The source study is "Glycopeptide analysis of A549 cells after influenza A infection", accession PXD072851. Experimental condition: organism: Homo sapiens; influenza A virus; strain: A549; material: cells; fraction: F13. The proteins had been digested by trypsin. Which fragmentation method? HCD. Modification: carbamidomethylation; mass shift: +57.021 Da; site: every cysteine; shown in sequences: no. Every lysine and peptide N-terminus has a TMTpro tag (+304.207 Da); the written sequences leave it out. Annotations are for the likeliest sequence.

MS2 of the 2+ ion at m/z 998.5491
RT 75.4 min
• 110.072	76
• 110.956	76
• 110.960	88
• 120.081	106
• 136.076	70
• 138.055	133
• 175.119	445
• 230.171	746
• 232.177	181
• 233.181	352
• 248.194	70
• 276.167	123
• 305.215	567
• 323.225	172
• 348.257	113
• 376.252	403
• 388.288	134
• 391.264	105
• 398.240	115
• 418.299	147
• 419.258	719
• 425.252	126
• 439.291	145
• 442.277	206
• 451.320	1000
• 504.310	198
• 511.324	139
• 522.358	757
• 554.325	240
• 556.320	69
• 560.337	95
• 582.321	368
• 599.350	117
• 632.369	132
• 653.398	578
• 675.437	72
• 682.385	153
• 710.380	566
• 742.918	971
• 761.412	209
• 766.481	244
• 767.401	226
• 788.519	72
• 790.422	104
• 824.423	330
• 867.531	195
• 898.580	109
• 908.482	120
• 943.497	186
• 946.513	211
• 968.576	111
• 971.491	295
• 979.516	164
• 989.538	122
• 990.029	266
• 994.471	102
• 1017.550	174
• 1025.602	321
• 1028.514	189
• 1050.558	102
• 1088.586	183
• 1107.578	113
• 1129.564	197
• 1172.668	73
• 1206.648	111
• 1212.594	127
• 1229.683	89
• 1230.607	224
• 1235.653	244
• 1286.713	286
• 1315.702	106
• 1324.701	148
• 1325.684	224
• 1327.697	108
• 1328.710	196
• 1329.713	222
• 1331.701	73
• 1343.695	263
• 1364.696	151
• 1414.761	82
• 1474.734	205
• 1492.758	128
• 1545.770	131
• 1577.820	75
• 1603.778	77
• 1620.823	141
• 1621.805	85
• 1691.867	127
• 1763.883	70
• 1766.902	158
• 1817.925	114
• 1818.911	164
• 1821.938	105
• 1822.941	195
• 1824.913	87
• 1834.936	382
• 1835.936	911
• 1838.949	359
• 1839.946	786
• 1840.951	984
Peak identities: 451.32 y1 +K, 522.36 y2 +A, 653.40 y3 +M, 766.48 y4 +L, 867.53 y5 +T, 968.58 y6 +T, 1025.60 y7 +G, 1172.67 y8 +F, 1229.68 y9 +G, 1286.71 y10 +G, 1414.76 y11 +Q, 1577.82 y12 +Y, 419.26 b1 +N, 582.32 b2 +Y, 710.38 b3 +Q, 767.40 b4 +G, 824.42 b5 +G, 971.49 b6 +F, 1028.51 b7 +G, 1129.56 b8 +T, 1230.61 b9 +T, 1343.70 b10 +L, 1474.73 b11 +M, 1545.77 b12 +A, 1212.59 b9-H2O, 1325.68 b10-H2O, 391.26 a1, 554.33 a2, 682.39 a3, 943.50 a6, 1315.70 a10, 989.54 parent-H2O++, 990.03 parent-NH3++, 120.08 immonium F, 136.08 immonium Y, 305.22 whole tag
Possible identities:
1. NYQGGFGTTLMAK, probability 99%
Mods: only the fixed ones; Theoretical neutral mass: 1995.0745 Da; Mass error: +4.6 ppm; Bond coverage: 12 of 12; Species: Homo sapiens; Neutral mass: 1995.084 Da; Peptide ends: one end was not made by the enzyme; Residues whose order the peaks leave open: none